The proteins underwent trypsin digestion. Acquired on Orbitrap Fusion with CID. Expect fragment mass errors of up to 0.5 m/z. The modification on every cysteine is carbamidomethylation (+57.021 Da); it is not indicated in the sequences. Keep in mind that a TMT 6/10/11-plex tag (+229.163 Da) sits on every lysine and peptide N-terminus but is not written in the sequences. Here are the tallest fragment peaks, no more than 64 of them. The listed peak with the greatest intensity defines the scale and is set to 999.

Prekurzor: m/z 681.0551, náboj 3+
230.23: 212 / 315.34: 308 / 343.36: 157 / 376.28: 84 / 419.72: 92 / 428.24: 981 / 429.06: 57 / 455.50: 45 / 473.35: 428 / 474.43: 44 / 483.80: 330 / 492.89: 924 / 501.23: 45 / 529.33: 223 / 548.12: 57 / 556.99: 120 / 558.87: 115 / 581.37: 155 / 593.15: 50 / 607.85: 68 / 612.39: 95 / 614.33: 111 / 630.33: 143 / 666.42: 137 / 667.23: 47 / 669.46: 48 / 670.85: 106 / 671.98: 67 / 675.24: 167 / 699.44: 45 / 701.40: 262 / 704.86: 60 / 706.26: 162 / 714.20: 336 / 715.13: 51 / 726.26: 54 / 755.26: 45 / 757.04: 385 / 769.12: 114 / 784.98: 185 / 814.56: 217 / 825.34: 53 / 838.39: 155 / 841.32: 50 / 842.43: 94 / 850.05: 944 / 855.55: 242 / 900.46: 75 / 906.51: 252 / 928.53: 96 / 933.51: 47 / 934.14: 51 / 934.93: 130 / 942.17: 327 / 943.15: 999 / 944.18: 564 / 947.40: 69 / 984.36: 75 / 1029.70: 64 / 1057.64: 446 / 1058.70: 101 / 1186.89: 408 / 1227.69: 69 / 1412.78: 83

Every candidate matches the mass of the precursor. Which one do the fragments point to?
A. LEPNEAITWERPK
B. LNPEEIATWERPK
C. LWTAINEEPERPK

C, peptide LWTAINEEPERPK. Looking at matched b and y ions, we get 8 for A, 9 for B and 24 for C.

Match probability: 0.99
Peak identities: y5^2 (428.24); y12^2 (850.05); y6^2 (492.89); b7 (1057.64); y2 (473.35); y11^2 (757.04); y6-H2O^2 (483.80); a1 or y3^2 (315.34); b4 (701.40); y5 (855.55); b2 or b7^2 (529.33); b5 (814.56); b11^2 (784.98); parent-H2O^3 (675.24); b1 (343.36); b3 (630.33); y8^2 (614.33); y9^2 (670.85); b7 13C (1058.70); b6 (928.53); b3-H2O or y3-NH3 (612.39); y1 (376.28); b10 (1412.78); y8 (1227.69); y2 13C (474.43)